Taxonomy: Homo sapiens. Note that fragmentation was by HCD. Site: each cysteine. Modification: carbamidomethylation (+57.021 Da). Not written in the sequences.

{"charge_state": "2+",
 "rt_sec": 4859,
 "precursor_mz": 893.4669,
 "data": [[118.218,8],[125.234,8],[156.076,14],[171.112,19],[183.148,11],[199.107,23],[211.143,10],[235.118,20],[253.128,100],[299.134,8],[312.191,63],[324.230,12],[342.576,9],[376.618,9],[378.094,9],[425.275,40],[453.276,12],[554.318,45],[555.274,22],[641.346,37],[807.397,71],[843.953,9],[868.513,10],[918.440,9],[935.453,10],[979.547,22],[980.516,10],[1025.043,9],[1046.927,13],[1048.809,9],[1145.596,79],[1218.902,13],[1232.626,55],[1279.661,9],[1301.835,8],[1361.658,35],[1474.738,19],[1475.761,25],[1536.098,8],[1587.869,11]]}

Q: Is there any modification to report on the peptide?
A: No reportable modification.

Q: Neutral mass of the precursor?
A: Result 1784.919 Da; calc: (m/z − 1.00728) × 2.

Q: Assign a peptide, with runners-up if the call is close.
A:
1. TPILESPLQPSELQPH	0.90

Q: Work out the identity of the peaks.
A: 156.076 [y1] | 253.128 [y2] | 807.397 [y7] | 935.453 [y8] | 1145.596 [y10] | 1232.626 [y11] | 1361.658 [y12] | 1474.738 [y13] | 199.107 [b2] | 312.191 [b3] | 425.275 [b4] | 554.318 [b5] | 641.346 [b6] | 979.547 [b9] | 235.118 [y2-H2O] | 918.440 [y8-NH3] | 171.112 [a2] | 183.148 [int(PI-CO)] | 211.143 [int(PI)] | 324.230 [int(PIL)] | 555.274 [int(PSELQ)]